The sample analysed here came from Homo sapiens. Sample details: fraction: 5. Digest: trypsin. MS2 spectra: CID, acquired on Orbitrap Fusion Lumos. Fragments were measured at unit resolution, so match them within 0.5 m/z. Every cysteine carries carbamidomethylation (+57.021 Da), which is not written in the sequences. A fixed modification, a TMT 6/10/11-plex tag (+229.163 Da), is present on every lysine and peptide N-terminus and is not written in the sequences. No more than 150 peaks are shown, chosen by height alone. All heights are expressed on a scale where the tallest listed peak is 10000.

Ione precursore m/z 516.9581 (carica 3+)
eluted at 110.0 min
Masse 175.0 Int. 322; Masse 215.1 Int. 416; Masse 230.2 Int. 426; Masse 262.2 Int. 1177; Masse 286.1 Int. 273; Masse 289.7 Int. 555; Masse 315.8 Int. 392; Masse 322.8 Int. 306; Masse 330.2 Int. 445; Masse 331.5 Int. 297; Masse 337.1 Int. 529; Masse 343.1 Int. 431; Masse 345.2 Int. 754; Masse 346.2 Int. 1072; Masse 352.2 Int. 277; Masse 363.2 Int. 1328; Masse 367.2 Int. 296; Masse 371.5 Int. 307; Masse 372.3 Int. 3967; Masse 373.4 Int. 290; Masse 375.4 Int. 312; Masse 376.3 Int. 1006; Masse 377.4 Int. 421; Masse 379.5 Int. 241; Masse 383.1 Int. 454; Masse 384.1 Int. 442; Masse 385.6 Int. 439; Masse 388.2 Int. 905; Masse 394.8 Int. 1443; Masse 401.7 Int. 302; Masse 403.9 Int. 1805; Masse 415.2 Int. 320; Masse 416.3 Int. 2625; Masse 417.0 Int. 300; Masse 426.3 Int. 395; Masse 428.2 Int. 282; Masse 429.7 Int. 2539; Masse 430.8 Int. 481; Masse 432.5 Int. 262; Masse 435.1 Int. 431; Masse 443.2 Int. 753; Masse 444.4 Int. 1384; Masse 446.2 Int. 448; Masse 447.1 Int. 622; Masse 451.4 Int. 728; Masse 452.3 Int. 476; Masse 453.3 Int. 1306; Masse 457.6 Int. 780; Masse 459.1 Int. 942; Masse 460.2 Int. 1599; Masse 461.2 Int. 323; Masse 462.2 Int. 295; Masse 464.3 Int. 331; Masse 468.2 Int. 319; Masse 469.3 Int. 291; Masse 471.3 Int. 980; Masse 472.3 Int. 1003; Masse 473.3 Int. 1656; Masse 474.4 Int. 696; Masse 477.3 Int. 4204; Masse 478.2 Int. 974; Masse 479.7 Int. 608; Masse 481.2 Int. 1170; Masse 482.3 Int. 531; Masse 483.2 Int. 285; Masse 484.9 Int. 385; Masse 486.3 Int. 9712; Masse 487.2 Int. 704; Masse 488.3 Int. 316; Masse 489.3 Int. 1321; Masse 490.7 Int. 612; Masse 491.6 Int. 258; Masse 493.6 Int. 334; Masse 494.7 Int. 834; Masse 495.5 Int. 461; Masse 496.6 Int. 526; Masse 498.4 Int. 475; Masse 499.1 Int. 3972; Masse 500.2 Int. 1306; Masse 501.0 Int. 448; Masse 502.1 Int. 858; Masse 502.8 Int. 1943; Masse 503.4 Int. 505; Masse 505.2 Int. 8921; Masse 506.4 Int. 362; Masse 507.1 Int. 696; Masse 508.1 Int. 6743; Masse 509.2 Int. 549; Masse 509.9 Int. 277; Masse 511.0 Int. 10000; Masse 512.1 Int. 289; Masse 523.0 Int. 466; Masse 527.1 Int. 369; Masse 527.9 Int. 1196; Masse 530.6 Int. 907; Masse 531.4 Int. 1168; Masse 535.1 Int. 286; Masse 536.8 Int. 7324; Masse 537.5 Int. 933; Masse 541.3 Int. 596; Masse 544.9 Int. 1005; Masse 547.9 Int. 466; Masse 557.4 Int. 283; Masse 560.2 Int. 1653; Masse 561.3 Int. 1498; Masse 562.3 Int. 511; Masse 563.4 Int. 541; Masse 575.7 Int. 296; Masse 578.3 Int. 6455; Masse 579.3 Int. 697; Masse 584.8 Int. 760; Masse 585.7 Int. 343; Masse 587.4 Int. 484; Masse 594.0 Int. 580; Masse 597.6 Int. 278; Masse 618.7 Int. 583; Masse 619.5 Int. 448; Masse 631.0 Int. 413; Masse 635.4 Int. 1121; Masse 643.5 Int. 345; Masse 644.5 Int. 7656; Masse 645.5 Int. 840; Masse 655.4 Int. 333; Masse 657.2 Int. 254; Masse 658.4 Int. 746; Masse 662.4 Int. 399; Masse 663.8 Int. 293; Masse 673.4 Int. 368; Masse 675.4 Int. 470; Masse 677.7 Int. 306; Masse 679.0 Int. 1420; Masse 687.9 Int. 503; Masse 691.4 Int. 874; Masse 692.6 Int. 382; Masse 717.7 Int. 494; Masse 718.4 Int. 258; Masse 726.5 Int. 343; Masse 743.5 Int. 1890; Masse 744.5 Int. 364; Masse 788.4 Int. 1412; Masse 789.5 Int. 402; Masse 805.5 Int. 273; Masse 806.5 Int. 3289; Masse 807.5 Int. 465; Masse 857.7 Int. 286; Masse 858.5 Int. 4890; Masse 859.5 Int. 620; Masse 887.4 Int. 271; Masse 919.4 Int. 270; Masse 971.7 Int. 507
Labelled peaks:
| m/z | ion |
|---|---|
| 262.2 | y2 +SR |
| 363.2 | y3 +T |
| 477.3 | y4 +N |
| 578.3 | y5 +T |
| 691.4 | y6 +L |
| 806.5 | y7 +D |
| 403.9 | y7^2 |
| 453.3 | y8^2 +V |
| 531.4 | b3 +MGL |
| 743.5 | b5 +LV |
| 372.3 | b5^2 |
| 858.5 | b6 +D |
| 429.7 | b6^2 |
| 971.7 | b7 +L |
| 486.3 | b7^2 |
| 536.8 | b8^2 +T |
| 460.2 | y4-NH3 |
| 788.4 | y7-H2O |
| 444.4 | y8-H2O^2 |
| 527.9 | b8-H2O^2 |
| 635.4 | b10-H2O^2 |
| 679.0 | b11-H2O^2 |
| 346.2 | y6^2 or y3-NH3 |
| 644.5 | b4 or b10^2 |
| 511.0 | precursor-H2O^3 |
| 461.2 | y4-NH3 M+1 |
| 478.2 | y4 M+1 |
| 579.3 | y5 M+1 |
| 692.6 | y6 M+1 |
| 744.5 | b5 M+1 |
| 789.5 | y7-H2O M+1 |
| 807.5 | y7 M+1 |
| 859.5 | b6 M+1 |
Match: MGLLVDLTNTSR
P(correct): 99%
PTMs: only the fixed ones; Formula: C63[13C]4H118N17[15N]O21S; Calculated mass: 1547.8544 Da; Mass error: -1.3 ppm; Bond coverage: 8 of 11; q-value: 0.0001; Protein match: mRNA-capping enzyme (RNGTT, O60942); Protein positions: 61-72; Organism: Homo sapiens; Observed mass: 1547.852 Da